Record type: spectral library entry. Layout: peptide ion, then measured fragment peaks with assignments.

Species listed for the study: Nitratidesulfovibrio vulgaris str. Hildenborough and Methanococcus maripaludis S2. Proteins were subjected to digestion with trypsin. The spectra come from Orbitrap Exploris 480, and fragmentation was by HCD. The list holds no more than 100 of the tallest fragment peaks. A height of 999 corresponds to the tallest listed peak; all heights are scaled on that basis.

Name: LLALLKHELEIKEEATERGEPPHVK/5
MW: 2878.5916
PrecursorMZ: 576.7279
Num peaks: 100
110.071 33 Imm-H
129.102 150 y1-H2O
130.087 21 y1-NH3
147.113 47 y1
157.134 72
173.130 21
185.129 54
199.181 365 a2
223.108 34
227.176 136 b2
242.187 30
246.181 48 y2
251.104 14
298.213 54 b3
467.774 39
510.318 13
520.280 14
524.313 29
531.697 19
536.278 48 y14(3+)
554.315 19
554.511 14
557.789 13
558.042 22
573.974 75 y15(3+)
588.365 22
589.817 18
590.067 27
592.313 34
596.071 27
602.820 35
603.074 34
610.828 37 y11(2+)
611.324 40 y11(2+) M+1
616.994 13 y16(3+)
617.300 15
618.086 67
618.334 75
627.590 14
631.098 14
632.598 13
646.356 107
646.606 129
652.883 15
654.683 37 y17(3+)
655.017 50 y17(3+) M+1
659.613 46
659.860 81
660.104 38
662.000 13
664.118 706
664.365 999
664.611 519
664.858 203
675.346 66 y12(2+)
678.818 14
687.887 19
688.137 23
692.390 278
692.636 375
693.031 35
693.154 71
693.372 64
697.700 36 y18(3+)
705.401 14
725.387 36
730.870 19 y13-H2O(2+)
731.071 14
731.381 18
737.381 20
739.867 165 y13(2+)
742.385 14
743.384 193 y19(3+)
750.420 17
758.079 17
763.086 17
768.427 13 b20(3+)
774.456 45
780.420 21
786.084 73 y20(3+)
794.100 19
794.426 31
801.119 14
803.434 41
803.923 84 y14(2+)
823.780 76 y21(3+)
831.799 12
860.452 30 y15(2+)
861.471 47 y22(3+)
861.793 39
862.145 21
885.161 13 y23(3+)
903.497 17
924.975 37 y16(2+)
934.546 40
981.527 16 y17(2+)
1039.567 14
1046.050 15 y18(2+)
1047.617 31
1114.584 13 y19(2+)
Est. probability: 99%

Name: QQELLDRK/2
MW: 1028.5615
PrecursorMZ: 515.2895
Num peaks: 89
101.071 43 a1
102.055 31 Imm-E
129.066 61
129.102 414 y1-H2O
130.086 52 y1-NH3
137.343 11
146.093 44
147.113 109 y1
175.120 28
183.114 26
195.077 14
195.716 11
198.964 10
200.139 11
201.123 77
211.120 19
212.104 37
227.104 16
229.122 12
239.115 56 b2-H2O
240.098 192 b2-NH3
246.183 28
257.125 44 b2
303.214 142 y2
322.709 22 y5(2+)
326.173 30
336.700 11
337.195 11
341.146 15
347.229 38
352.117 41
368.156 20 b3-H2O
369.141 207 b3-NH3
378.225 35 y6-H2O(2+)
383.208 10
386.168 22 b3
387.230 12 y6(2+)
392.735 14
400.235 13 y3-H2O
400.748 73
403.230 42
409.209 13
418.241 155 y3
427.217 25
433.232 27 b7-H2O(2+)
433.730 36
436.214 10
437.205 19
438.273 11
442.237 246 b7(2+)
446.296 45
451.262 12 y7(2+)
454.229 13
481.242 16 b4-H2O
482.223 50 b4-NH3
489.257 31
497.281 66
497.771 165
498.265 88
505.800 246
506.286 999 precursor-H2O(2+)
506.778 844 precursor-NH3(2+)
508.273 14
526.102 13
526.292 15
531.326 247 y4
555.320 14
626.393 16 y5-H2O
627.348 15
644.409 201 y5
645.394 30
646.355 11
654.387 33
664.372 17
672.393 325
705.162 13
709.356 39 b6-H2O
747.406 25
755.445 45 y6-H2O
756.426 24 y6-NH3
765.419 29
773.453 289 y6
800.485 55
829.480 20
864.485 12
866.444 15 b7-NH3
883.467 15 b7
884.465 35
901.506 42 y7
Est. probability: 99%

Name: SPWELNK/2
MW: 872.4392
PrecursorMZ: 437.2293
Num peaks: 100
101.072 24
110.072 153
112.087 20
120.081 74
125.072 38
129.103 424 y1-H2O
129.114 24
130.087 84 y1-NH3
136.077 50
147.114 147 y1
157.081 25
157.098 489 a2
157.113 29
157.134 35
159.092 193 Imm-W
170.061 49
173.130 28
175.120 96
183.115 39
185.093 233 b2
199.181 239
201.124 63
215.140 22
226.120 96
227.176 60
229.119 75
243.145 19 y2-H2O
244.131 51 y2-NH3
255.651 110
256.147 103 internal PW-CO
258.146 25
261.157 187 y2
269.649 125
272.173 21
284.140 100 internal PW
286.152 30
291.167 70
303.179 26
304.178 39
316.130 107 internal WE
320.209 23
326.192 28
336.672 162 y5-NH3(2+)
338.221 31
345.185 21 y5(2+)
353.163 26 b3-H2O
357.220 23
361.711 36
362.211 39
371.173 58 b3
374.241 203 y3
376.195 22
384.711 22 y6-H2O(2+)
385.208 26
390.240 20
393.712 999 y6(2+)
401.231 44
402.241 57
413.186 85 internal PWE
417.222 75
428.221 34 precursor-H2O(2+)
429.216 40 internal WEL
447.258 61
473.284 109
482.204 26 b4-H2O
484.326 29
485.274 84 y4-H2O
500.216 80 b4
503.285 331 y4
510.294 46
526.261 51
530.306 99
531.309 151
538.291 219
543.254 25 internal WELN
544.246 20
560.342 31
585.310 19 a5
586.372 109
613.301 23 b5
629.368 19
631.357 23
640.317 21
641.292 25
643.394 83
644.395 226
647.375 481
657.408 210
671.361 27
672.340 62 y5-NH3
689.365 810 y5
728.339 19
742.422 24
758.411 63
759.421 361
760.439 164
770.492 40
771.504 40
779.475 23
786.416 107 y6
Est. probability: 99%

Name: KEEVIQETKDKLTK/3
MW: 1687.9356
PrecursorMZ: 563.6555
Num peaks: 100
101.071 94 Imm-Q
101.108 67 a1
102.055 80 Imm-E
104.053 69
110.072 59
129.102 999 y1-H2O
130.087 141 y1-NH3
136.076 114
147.113 244 y1
169.134 39
173.129 124
175.120 59
201.123 86 internal EV-CO
213.124 52
215.140 37 internal LT
229.120 63 internal EV
230.150 99 a2
233.132 99
240.134 110 b2-H2O
241.119 53 b2-NH3
242.150 41 internal IQ
242.184 35 internal KL
244.165 37
248.161 168 y2
258.146 45 b2
259.092 74 internal EE
261.127 46
278.155 69
301.188 47
340.150 41 internal EEV-H2O
341.220 57 internal VIQ
358.162 128 internal EEV
361.246 41 y3
374.212 37
387.187 39 b3
417.259 188 y7(2+)
458.263 58 a4
469.230 73 b4-NH3
486.256 129 b4
489.339 98 y4
531.306 44
531.776 51
535.262 50
536.800 49 y9-H2O(2+)
537.302 89 y9-NH3(2+)
545.281 49
545.810 44 y9(2+)
545.970 90
546.315 86
551.974 240
552.635 54
554.301 45
554.777 37
555.272 78
557.654 310 precursor-H2O(3+)
557.980 960 precursor-NH3(3+)
571.340 52
582.314 50 b5-NH3
586.356 62 y5-H2O
590.354 36
593.345 35 y10-H2O(2+)
599.340 171 b5
600.817 54 b10(2+)
602.357 122 y10(2+)
604.369 137 y5
651.887 150 y11(2+)
664.855 55 b11(2+)
675.344 42
687.401 45
689.417 58
707.399 116 y12-H2O(2+)
710.363 44 b6-NH3
712.384 45 b12-H2O(2+)
715.382 47
716.410 337 y12(2+)
721.401 91 b12(2+)
727.399 62 b6
732.465 125 y6
752.406 82
762.923 81 b13-H2O(2+)
763.412 51 b13-NH3(2+)
766.351 35
771.927 280 b13(2+)
772.917 48
780.372 35
780.929 627 y13(2+)
790.463 66
804.383 48
833.513 157 y7
856.448 81 b7
865.491 83
897.365 63
913.462 39
925.451 143
944.537 78 y8-H2O
962.558 177 y8
963.548 51
1073.583 70 y9-NH3
1090.610 110 y9
1203.695 51 y10
Est. probability: 99%

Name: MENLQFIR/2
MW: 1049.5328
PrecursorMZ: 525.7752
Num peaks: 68
104.053 215 Imm-M
120.081 50 Imm-F
122.403 11
129.103 35
134.323 13
136.076 13
141.103 281
169.098 308
170.064 21
175.119 143 y1
183.149 207
183.169 17
188.074 95
200.139 29
201.124 19
211.145 129
215.083 14
226.082 15
233.095 198 a2
235.108 16
244.095 21
261.090 150 b2
264.171 24
271.177 21 y2-NH3
280.167 19
282.181 67
288.205 52 y2
298.179 40
351.205 16
352.207 17
369.216 49
375.132 93 b3
403.234 19
435.273 117 y3
438.224 15
446.268 45
460.226 15
471.269 15
480.771 115
489.278 21
489.777 345
494.771 16
507.769 16
516.292 25
517.280 22
533.304 183
546.305 34 y4-NH3
563.333 199 y4
573.312 26
593.671 15
676.416 169 y5
680.377 134
681.377 287
686.390 21
750.395 36
767.406 401
768.409 999
773.433 49 y6-NH3
790.458 497 y6
801.428 21
863.486 36
880.491 120
881.494 584
901.492 37 y7-H2O
902.470 61 y7-NH3
919.500 217 y7
930.479 67
978.550 56
Est. probability: 99%

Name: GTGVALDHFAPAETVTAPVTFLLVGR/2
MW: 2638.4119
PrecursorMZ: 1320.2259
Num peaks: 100
110.072 115 Imm-H
120.082 85 Imm-F
129.103 230
136.076 54
146.697 81
146.754 177
146.808 86
175.120 96 y1
232.142 128 y2
240.134 53 internal APA
245.131 90
246.091 258
316.168 55 internal FAP
317.129 186
331.212 50 y3
344.202 102
371.230 81
389.243 61
444.296 61 y4
473.240 113
502.273 66
517.335 126
604.286 55
648.372 80
660.321 64
723.379 119 a8
733.350 123
751.376 353 b8
762.468 64
789.358 50
805.502 70 y7
870.457 165 a9
880.436 86 b9-H2O
898.443 706 b9
941.485 102 a10
951.475 118 b10-H2O
969.485 999 b10
1001.626 315 y9
1003.594 57
1013.564 237 y19(2+)
1014.549 67
1026.519 85
1032.467 85
1040.521 55
1050.477 55
1071.085 58 y20(2+)
1072.653 61 y10
1076.560 55
1094.631 61
1127.606 66 y21(2+)
1128.129 69
1137.592 52 b12
1153.561 64
1161.573 83
1162.081 227
1162.580 508
1163.624 82
1173.707 149 y11
1191.038 91
1197.614 108
1198.094 200
1200.053 55
1207.592 52
1208.554 187
1209.627 52
1221.587 52
1238.588 57
1241.683 92
1247.581 97
1256.621 67
1258.636 73
1264.091 61
1266.620 109 b13
1272.760 59 y12
1288.665 67
1289.676 71
1292.636 60
1298.702 94
1302.190 81
1302.633 99
1303.216 72
1311.213 174 precursor-H2O(2+)
1311.699 558 precursor-NH3(2+)
1312.171 463
1312.644 149
1346.693 61
1373.821 132 y13
1403.729 68
1404.739 115
1466.761 59
1573.844 62
1590.841 72
1639.827 91
1670.962 730 y16
1671.937 615
1672.968 176
1742.005 255 y17
1742.992 334
1889.061 105 y18
1890.063 164 y18 M+1
Est. probability: 99%